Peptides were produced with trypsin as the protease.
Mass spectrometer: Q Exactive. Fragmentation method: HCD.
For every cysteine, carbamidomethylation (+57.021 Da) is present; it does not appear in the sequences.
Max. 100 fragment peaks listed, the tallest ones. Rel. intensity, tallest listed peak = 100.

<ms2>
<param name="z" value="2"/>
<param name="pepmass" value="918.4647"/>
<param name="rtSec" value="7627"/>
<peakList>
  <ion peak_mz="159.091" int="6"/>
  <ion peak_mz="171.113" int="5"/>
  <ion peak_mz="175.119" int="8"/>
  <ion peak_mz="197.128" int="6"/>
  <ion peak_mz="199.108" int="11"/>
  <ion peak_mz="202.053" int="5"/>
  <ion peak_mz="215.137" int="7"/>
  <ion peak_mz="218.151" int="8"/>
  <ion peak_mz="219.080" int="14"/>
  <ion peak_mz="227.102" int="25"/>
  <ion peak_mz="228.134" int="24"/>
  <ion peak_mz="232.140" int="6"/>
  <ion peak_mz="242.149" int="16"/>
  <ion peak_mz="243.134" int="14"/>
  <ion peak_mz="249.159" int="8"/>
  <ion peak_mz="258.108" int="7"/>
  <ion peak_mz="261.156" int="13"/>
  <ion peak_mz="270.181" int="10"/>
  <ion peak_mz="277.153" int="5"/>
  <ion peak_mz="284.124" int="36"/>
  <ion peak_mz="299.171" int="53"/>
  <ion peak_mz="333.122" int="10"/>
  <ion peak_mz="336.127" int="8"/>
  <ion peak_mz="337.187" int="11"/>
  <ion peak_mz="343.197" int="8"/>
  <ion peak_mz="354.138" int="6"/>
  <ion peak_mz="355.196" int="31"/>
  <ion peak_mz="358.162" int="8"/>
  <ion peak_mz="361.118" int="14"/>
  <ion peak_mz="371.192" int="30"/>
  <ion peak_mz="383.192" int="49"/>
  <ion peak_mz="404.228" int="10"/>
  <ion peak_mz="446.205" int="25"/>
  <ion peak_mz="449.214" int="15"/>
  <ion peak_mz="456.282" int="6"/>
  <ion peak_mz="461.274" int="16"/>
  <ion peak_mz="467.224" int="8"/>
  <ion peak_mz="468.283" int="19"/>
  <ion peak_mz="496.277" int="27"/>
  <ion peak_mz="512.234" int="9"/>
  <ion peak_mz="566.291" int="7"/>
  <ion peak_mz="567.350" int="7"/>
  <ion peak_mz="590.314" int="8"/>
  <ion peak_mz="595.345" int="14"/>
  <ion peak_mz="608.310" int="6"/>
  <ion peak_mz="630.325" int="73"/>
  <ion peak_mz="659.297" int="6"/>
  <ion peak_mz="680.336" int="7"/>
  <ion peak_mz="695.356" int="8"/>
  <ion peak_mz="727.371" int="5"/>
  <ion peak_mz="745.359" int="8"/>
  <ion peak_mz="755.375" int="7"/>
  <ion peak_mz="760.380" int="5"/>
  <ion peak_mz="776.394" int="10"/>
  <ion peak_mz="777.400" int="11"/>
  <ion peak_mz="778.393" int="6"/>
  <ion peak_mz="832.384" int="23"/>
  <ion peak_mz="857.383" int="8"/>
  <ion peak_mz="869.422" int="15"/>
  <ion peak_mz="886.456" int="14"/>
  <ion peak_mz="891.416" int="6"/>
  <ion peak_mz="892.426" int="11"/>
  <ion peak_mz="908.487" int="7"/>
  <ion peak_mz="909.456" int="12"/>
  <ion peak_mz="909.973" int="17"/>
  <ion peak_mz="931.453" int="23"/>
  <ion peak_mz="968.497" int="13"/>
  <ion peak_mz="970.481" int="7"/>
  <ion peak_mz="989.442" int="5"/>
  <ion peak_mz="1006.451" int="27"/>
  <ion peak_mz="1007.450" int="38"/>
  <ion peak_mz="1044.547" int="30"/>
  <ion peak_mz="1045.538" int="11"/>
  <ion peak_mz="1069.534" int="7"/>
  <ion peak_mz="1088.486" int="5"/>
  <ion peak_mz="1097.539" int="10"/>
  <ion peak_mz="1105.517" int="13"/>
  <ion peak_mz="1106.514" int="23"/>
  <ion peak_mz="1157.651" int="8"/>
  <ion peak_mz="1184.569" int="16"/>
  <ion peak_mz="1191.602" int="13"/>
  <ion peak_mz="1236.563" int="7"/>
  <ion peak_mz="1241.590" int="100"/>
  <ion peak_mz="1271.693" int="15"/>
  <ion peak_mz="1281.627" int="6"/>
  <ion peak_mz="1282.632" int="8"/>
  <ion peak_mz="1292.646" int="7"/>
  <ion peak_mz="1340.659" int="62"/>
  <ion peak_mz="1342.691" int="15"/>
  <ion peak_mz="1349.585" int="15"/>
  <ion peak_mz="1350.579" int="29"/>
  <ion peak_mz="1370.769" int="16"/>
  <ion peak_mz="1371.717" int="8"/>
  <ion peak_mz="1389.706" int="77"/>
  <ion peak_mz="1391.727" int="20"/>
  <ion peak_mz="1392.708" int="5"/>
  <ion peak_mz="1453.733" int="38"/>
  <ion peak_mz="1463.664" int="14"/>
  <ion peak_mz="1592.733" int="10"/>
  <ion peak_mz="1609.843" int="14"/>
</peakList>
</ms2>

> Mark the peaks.
175.119	y1 +R
232.140	y2 +G
608.310	y5 +YNV
755.375	y6 +F
869.422	y7 +N
968.497	y8 +V
1097.539	y9 +E
1184.569	y10 +S
1241.590	y11 +G
1340.659	y12 +V
1453.733	y13 +L
727.371	y13^2
1609.843	y15 +GV
227.102	b2 +PE
284.124	b3 +G
383.192	b4 +V
496.277	b5 +L
595.345	b6 +V
199.108	a2
355.196	a4
468.283	a5
567.350	a6
909.456	precursor-H2O^2
270.181	internal GVL

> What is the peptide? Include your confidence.
PEGVLVGSEVNFYNVGR
Assignment confidence: firm

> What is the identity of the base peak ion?
Ion y11 is the peak at m/z 1241.590: the last 11 residues (GSEVNFYNVGR), charge 1+.

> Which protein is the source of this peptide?
Alkyl hydroperoxide reductase C (ahpC1, O66779), residues 145 to 161.